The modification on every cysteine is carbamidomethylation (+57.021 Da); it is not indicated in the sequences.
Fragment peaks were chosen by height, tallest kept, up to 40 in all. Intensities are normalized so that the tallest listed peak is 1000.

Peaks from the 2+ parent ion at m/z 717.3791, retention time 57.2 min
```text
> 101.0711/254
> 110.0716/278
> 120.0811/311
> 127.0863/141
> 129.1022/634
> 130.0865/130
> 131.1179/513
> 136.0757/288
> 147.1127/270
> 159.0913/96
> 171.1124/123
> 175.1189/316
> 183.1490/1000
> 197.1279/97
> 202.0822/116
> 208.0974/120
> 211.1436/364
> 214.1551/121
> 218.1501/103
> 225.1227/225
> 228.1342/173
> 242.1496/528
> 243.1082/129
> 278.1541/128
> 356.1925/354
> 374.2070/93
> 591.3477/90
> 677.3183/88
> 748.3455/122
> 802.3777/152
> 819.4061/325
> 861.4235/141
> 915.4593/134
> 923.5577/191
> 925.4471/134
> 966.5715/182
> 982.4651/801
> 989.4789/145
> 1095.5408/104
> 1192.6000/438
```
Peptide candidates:
1) LQPIYGGANEIMK (confidence 0.99)
Mods: none; Calculated monoisotopic mass: 1432.7384 Da; Error: +3.6 ppm; Share of listed intensity explained: 46%; Source protein: Long-chain specific acyl-CoA dehydrogenase, mitochondrial (DPMN_077922, A0A9D3YPJ5); Protein positions: 403-415; Precursor neutral mass: 1432.744 Da
Fragment assignments: immonium Q at 101.0711, y1-H2O at 129.1022, y1-NH3 at 130.0865, immonium Y at 136.0757, y1 at 147.1127, a2 at 214.1551, b2-NH3 at 225.1227, b2 at 242.1496, int. GAN at 243.1082, y2 at 278.1541, y3-NH3 at 374.2070, y8-NH3 at 802.3777, y8 at 819.4061, y9 at 982.4651, y10 at 1095.5408, y11 at 1192.6000

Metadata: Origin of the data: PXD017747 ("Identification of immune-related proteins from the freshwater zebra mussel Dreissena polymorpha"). The analysed material came from Dreissena polymorpha. Protease for the digest: trypsin. For these measurements the instrument was Q Exactive HF.